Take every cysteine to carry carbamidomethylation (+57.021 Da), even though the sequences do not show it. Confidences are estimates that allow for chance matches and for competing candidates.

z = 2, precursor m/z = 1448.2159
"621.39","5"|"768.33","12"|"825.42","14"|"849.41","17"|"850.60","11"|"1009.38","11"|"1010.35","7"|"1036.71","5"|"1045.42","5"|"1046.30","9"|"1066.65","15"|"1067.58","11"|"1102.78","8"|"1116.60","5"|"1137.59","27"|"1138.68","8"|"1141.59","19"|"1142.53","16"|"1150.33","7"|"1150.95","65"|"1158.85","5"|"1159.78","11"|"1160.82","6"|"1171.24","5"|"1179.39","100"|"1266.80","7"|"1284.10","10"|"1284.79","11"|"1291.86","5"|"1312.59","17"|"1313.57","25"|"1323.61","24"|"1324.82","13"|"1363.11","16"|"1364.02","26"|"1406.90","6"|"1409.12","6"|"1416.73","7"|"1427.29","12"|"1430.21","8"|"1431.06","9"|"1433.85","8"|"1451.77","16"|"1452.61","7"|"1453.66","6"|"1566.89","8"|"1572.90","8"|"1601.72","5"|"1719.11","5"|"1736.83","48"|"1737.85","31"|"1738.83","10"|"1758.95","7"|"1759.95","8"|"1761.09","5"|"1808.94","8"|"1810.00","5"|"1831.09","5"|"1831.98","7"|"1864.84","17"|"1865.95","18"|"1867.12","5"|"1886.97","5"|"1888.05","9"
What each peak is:
- y8, 768.33
- y9 +G, 825.42
- y11 +PS, 1009.38
- y12 +G, 1066.65
- y13 +A, 1137.59
- y14 +E, 1266.80
- y15 +G, 1323.61
- y16 +K, 1451.77
- y17 +D, 1566.89
- y19 +P(ox)G, 1736.83
- y21 +GA, 1864.84
- y24(2+) +GPA, 1045.42
- y26(2+) +PP(ox), 1150.95
- y27(2+) +G, 1179.39
- y29(2+) +PI, 1284.10
- y30(2+) +G, 1312.59
- y31(2+) +T, 1363.11
- b14, 1159.78
- b18, 1572.90
- b20 +GE, 1758.95
- b22 +AG, 1886.97
- b14-H2O, 1141.59
- a17, 1416.73
- y11 isotope, 1010.35
- y12 isotope, 1067.58
- y13 isotope, 1138.68
- b14-H2O isotope, 1142.53
- b14 isotope, 1160.82
- y16 isotope, 1452.61
- y19 isotope, 1737.85
- b20 isotope, 1759.95
- y21 isotope, 1865.95
What it could be: {"GLTGPIGPP(ox)GPAGAP(ox)GDKGEAGPSGPP(ox)GPTGAR": "55%", "another sequence or form": "45%"}
Precursor neutral mass: 2894.417 Da

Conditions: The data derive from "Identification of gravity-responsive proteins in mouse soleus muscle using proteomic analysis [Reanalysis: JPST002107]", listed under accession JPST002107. Sample origin: Mus musculus. The sample: strain: C57BL/6J; material: soleus muscle; treatment: hypergravity. The protease here was trypsin. The instrument in this experiment was LTQ Orbitrap Elite. Fragment m/z values are accurate only to about 0.5.